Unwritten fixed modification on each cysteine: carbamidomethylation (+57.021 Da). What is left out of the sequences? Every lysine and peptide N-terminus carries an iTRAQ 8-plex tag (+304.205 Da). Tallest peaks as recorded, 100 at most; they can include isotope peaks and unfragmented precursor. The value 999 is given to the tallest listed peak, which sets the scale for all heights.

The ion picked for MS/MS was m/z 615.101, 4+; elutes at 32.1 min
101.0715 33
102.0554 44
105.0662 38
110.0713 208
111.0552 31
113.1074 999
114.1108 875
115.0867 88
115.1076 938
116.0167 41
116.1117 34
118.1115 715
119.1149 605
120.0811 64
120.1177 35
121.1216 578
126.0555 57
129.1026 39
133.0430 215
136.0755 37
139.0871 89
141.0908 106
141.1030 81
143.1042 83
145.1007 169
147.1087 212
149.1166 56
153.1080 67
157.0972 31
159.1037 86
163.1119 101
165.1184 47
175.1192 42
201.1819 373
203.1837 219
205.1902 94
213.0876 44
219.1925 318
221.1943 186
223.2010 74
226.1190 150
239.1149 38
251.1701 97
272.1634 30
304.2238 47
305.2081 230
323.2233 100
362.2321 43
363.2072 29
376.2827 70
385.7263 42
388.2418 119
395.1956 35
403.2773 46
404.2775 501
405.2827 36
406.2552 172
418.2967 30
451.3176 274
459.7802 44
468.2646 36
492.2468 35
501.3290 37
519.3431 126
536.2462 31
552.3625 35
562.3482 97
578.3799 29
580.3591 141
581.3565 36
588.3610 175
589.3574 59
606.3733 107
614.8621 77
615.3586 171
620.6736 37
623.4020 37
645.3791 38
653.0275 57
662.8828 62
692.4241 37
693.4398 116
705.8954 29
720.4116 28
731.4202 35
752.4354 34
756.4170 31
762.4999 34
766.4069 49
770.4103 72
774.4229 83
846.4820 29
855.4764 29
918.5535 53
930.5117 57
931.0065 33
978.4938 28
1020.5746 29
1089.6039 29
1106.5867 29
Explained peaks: 451.3176 -> y1; 580.3591 -> y2; 693.4398 -> y3; 918.5535 -> y5; 459.7802 -> y5 2+; 846.4820 -> y9 2+; 406.2552 -> b1; 519.3431 -> b2; 606.3733 -> b3; 766.4069 -> b4; 978.4938 -> b6; 705.8954 -> b7 2+; 770.4103 -> b8 2+; 562.3482 -> y2-H2O; 501.3290 -> b2-H2O; 588.3610 -> b3-H2O; 930.5117 -> b11-H2O 2+; 578.3799 -> a3; 774.4229 -> int PDKE; 101.0715 -> Imm-Q; 102.0554 -> Imm-E; 133.0430 -> Imm-C(cam); 113.1074 -> reporter ion; 114.1108 -> reporter ion; 115.1076 -> reporter ion; 116.1117 -> reporter ion; 118.1115 -> reporter ion; 119.1149 -> reporter ion; 120.1177 -> reporter ion; 121.1216 -> reporter ion; 931.0065 -> b11-H2O 2+ 13C
Candidates, best first:
#1 TLSCPDKEPQIEK (confident)
Mods: only the fixed ones
Formula: C86[13C]21H181N26[15N]3O33S
Theoretical neutral mass: 2456.3713 Da
Share of listed intensity explained: 54%
Protein's organism: Capra hircus
Neutral mass: 2456.375 Da
Residues the ladder does not order: P5-D6, P9-Q10

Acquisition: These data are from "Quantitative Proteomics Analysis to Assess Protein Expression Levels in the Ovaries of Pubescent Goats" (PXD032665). The sample is from Capra hircus. Sample conditions: strain: Anhui white goat; material: ovary; itraq mix: prepubertal and pubertal ovaries. Enzyme: trypsin. Measured on Q Exactive HF.